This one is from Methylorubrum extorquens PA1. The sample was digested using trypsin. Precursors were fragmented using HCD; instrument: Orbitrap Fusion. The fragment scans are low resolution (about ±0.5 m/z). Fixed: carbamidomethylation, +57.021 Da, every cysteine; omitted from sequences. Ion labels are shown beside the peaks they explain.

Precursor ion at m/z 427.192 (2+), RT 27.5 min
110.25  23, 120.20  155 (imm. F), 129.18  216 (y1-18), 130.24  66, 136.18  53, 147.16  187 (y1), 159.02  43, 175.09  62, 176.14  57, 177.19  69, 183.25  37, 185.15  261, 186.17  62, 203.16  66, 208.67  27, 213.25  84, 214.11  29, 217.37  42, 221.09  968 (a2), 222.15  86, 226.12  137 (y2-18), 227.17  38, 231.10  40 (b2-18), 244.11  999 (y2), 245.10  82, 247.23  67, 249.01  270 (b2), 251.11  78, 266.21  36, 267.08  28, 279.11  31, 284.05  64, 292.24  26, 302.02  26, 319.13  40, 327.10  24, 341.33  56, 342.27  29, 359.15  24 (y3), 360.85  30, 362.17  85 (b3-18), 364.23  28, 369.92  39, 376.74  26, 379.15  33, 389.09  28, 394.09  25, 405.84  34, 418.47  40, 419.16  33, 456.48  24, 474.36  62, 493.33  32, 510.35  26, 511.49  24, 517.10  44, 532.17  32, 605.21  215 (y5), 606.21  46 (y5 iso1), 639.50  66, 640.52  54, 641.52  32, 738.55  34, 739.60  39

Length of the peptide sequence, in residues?
Peptide length = 7 residues.

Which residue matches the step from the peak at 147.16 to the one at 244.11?
The two peaks differ by 96.95; this matches proline (P), residue mass 97.05.

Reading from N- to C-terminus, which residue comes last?
Lysine, symbol K.

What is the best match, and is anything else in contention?
TFMDDPK
ID confidence: confident

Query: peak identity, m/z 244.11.
The annotation at m/z 244.11 is y2, which stands for the last 2 residues (PK), charge 1+.

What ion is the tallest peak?
The ion y2 gives the peak at m/z 244.11; it corresponds to the last 2 residues (PK), charge 1+.